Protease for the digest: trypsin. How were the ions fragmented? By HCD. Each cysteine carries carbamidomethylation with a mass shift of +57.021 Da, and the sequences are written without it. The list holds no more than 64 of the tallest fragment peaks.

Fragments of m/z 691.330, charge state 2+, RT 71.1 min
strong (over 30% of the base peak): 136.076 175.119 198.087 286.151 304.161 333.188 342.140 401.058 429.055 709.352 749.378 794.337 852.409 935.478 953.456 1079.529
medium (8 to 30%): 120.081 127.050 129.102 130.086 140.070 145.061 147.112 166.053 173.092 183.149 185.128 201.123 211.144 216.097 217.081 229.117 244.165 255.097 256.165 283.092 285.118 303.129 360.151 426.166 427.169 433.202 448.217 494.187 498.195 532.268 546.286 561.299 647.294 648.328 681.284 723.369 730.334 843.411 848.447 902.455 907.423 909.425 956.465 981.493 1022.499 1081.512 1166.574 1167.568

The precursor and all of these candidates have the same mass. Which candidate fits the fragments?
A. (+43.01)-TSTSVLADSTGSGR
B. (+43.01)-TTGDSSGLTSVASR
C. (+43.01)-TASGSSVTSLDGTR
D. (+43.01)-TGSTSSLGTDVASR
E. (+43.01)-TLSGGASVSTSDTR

Select C ((+43.01)-TASGSSVTSLDGTR). Series b and y, matched ions: 2 for A, 5 for B, 15 for C, 4 for D and 3 for E.

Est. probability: 0.99
Assigned peaks:
| m/z | ion |
|---|---|
| 175.12 | y1 |
| 333.19 | y3 |
| 448.22 | y4 |
| 561.30 | y5 |
| 648.33 | y6 |
| 749.38 | y7 |
| 848.45 | y8 |
| 935.48 | y9 |
| 1022.50 | y10 |
| 1079.53 | y11 |
| 1166.57 | y12 |
| 145.06 | b1 |
| 216.10 | b2 |
| 303.13 | b3 |
| 360.15 | b4 |
| 198.09 | b2-H2O |
| 285.12 | b3-H2O |
| 342.14 | b4-H2O |
| 1167.57 | y12 iso1 |